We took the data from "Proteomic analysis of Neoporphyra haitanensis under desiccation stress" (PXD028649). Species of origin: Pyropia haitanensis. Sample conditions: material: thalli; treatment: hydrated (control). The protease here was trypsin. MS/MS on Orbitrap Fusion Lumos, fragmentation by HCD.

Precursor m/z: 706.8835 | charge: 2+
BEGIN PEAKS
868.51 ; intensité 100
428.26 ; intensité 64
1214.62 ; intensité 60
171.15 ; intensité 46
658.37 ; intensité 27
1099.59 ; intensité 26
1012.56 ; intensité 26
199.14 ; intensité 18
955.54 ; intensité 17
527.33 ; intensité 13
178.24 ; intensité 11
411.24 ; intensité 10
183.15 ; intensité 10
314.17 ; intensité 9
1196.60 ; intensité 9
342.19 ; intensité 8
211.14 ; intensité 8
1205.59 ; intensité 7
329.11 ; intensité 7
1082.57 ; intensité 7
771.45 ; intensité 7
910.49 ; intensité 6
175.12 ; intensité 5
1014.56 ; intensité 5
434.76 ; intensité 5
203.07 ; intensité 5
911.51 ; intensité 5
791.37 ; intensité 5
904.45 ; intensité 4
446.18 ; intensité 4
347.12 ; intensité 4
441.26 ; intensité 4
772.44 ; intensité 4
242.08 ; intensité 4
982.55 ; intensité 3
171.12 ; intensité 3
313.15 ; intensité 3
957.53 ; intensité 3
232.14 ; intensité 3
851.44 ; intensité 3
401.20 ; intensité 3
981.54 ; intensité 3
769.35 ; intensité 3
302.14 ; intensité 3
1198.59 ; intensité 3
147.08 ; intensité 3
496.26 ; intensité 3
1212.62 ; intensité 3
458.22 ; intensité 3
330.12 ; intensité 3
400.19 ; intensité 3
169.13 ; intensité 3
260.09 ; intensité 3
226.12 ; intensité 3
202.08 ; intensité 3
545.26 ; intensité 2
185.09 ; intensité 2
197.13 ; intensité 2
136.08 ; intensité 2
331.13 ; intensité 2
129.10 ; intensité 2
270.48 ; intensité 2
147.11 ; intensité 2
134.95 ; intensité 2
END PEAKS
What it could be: {"VVDSGSPIMVPVGR": "99%"}
Mods: none
Elemental formula: C61H105N17O19S
Calculated monoisotopic mass: 1411.7493 Da
Share of listed intensity explained: 81%
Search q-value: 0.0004
Residues the ladder does not order: none
What each peak is: int VP-CO = 169.13, a2 = 171.15, y1 = 175.12, int PI-CO = 183.15, int SP = 185.09, int VP = 197.13, b2 = 199.14, int DS = 203.07, int PI = 211.14, y2 = 232.14, int DSG-H2O = 242.08, int DSG = 260.09, int VDS = 302.14, b3 = 314.17, int PIM = 342.19, int DSGS = 347.12, b4 = 401.20, y4-NH3 = 411.24, y4 = 428.26, y8 2+ = 434.76, b5 = 458.22, y5 = 527.33, b6 = 545.26, y6 = 658.37, y7 = 771.45, y8 = 868.51, y9 = 955.54, y10 = 1012.56, b11 = 1082.57, y11 = 1099.59, y12-H2O = 1196.60, y12 = 1214.62